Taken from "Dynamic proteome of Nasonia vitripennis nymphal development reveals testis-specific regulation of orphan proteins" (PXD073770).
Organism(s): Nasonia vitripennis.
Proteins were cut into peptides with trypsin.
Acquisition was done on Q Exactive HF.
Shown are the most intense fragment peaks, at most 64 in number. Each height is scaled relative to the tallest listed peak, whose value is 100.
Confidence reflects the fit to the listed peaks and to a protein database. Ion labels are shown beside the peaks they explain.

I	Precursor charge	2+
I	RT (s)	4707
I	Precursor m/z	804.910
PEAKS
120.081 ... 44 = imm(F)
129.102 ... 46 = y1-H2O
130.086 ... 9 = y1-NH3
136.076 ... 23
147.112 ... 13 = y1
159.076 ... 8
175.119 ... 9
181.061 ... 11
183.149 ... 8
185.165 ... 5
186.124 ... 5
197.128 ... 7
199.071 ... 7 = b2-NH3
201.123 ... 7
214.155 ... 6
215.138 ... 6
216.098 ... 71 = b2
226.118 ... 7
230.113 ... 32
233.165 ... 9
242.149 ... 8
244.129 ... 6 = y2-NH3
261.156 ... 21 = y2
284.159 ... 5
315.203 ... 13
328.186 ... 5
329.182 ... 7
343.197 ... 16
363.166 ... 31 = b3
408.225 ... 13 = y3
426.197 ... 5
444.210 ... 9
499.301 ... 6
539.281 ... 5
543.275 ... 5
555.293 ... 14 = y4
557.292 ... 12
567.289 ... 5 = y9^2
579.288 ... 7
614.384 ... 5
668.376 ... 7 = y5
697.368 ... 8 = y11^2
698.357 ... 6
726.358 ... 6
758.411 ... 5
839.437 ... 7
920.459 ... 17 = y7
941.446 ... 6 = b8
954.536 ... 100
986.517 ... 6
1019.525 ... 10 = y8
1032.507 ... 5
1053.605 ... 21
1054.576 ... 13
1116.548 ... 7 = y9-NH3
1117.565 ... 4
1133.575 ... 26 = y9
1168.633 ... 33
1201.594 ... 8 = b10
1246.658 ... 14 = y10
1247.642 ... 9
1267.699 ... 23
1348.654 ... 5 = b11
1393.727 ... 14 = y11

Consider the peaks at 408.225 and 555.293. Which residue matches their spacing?
The gap is 147.068, which matches phenylalanine (F), residue mass 147.068.

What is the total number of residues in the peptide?
13 residues.

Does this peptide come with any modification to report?
No, none.

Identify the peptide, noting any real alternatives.
SQFLNVDHLFFNK (high, 99%)
Probable co-eluting peptide: TGAIVDVPVGNELLGR, charge 2, m/z 805.45; its peaks: b2 at 159.076; y1 at 175.119; b3 at 230.113; b4 at 343.197; b6 at 557.292; y7 at 758.411; y9 at 954.536; y10 at 1053.605; y11 at 1168.633; y12 at 1267.699